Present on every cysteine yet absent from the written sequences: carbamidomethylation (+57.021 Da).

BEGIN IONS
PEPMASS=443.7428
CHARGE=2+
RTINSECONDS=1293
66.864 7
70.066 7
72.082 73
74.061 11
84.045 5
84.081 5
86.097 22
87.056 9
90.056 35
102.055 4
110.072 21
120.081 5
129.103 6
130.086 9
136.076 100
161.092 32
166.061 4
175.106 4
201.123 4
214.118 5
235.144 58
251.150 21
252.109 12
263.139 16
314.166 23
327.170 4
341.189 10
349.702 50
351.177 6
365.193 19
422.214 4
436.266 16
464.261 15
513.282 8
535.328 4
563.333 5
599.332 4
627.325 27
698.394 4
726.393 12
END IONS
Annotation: y1 +A = 90.056 | y2 +A = 161.092 | b2 +YV = 263.139 | b4 +IH = 513.282 | b5 +N = 627.325 | b5(2+) = 314.166 | b6 +V = 726.393 | a2 = 235.144 | a5 = 599.332 | a6 = 698.394 | internal NV = 214.118 | internal IH = 251.150 | internal HN = 252.109 | internal HNV = 351.177 | internal IHN = 365.193 | internal HNVA = 422.214 | internal VIHN = 464.261 | imm(V) = 72.082 | imm(L/I) = 86.097 | imm(N) = 87.056 | imm(H) = 110.072 | imm(Y) = 136.076
Leading candidate: YVIHNVAA 95%
Mass error: +0.2 ppm
Protein match: Glutamine synthetase (glnA, A0A0H3C9D7)
Protein's organism: Caulobacter vibrioides
Precursor neutral mass: 885.471 Da

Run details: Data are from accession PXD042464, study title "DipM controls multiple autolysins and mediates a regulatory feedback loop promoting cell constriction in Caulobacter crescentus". The biological source of the sample is Caulobacter vibrioides. Experimental condition: strain: NA1000 derivative; material: cells; extract: anti-FLAG co-immunoprecipitation after formaldehyde crosslinking. Proteolysis was carried out with trypsin. The spectra come from Q Exactive Plus, and fragmentation was by HCD.